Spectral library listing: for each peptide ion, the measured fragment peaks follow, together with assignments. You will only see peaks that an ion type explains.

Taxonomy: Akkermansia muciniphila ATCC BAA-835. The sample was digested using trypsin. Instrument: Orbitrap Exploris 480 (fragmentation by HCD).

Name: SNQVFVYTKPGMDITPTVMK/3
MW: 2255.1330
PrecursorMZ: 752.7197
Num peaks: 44
101.071 37 Imm-Q
120.081 19 Imm-F
129.102 50 y1-H2O+
136.076 8 Imm-Y
147.113 8 y1+
185.055 6 b2-NH3+
200.139 8 internal QV-CO
202.082 23 b2+
212.139 4 internal TK-H2O
219.149 20 internal VF-CO
228.134 5 internal QV
230.150 23 internal TK
243.109 6 internal NQ
247.144 24 internal VF
265.119 7 internal YT
278.153 13 y2+
302.146 4 a3+
313.114 17 b3-NH3+
330.140 56 b3+
346.214 5 internal VFV
375.202 8 internal QVF
393.214 9 internal YTK
401.215 5 a4+
410.209 8 internal FVY
412.182 9 b4-NH3+
429.207 21 b4+
511.253 8 internal FVYT
559.249 4 b5-NH3+
575.322 27 y5+
595.301 12 y11++
615.282 4 internal PGMDIT
676.367 10 y6+
709.872 10 y13++
789.453 6 y7+
791.405 22 y14++
791.905 24 y14++ 13C
840.938 16 y15++
904.483 7 y8+
914.474 34 y16++
964.006 11 y17++
1092.539 8 y10+
1171.579 4 y11-H2O+
1189.596 100 y11+
1418.733 6 y13+
Match probability: 0.99

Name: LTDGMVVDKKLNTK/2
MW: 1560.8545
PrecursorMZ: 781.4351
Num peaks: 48
129.102 14 y1-H2O+
147.113 7 y1+
187.144 26 a2+
197.128 5 b2-H2O+
215.139 19 b2+
248.160 16 y2+
274.103 9 internal TDG
288.137 7 internal GMV
304.096 14 internal DGM
312.156 9 b3-H2O+
362.203 23 y3+
387.187 19 b4+
403.163 10 internal DGMV
405.144 14 internal TDGM
475.287 23 y4+
490.233 7 a5+
500.216 10 b5-H2O+
518.228 24 b5+
522.824 13 y9++
585.372 5 y5-H2O+
588.343 7 y10++
603.383 22 y5+
607.848 7 y11-H2O++
616.855 61 y11++
665.357 6 y12-H2O++
665.859 7 y12-NH3++
674.368 53 y12++
708.385 9 b13++
715.886 10 y13-H2O++
724.892 54 y13++
731.477 42 y6+
772.431 58 precursor-H2O++
828.493 6 y7-H2O+
829.481 5 y7-NH3+
831.393 8 b8+
846.504 54 y7+
927.565 9 y8-H2O+
928.549 10 y8-NH3+
945.573 100 y8+
1026.632 6 y9-H2O+
1027.623 7 y9-NH3+
1044.641 72 y9+
1087.582 12 b10+
1175.680 12 y10+
1200.665 12 b11+
1232.703 18 y11+
1314.712 9 b12+
1347.729 30 y12+
Match probability: 0.99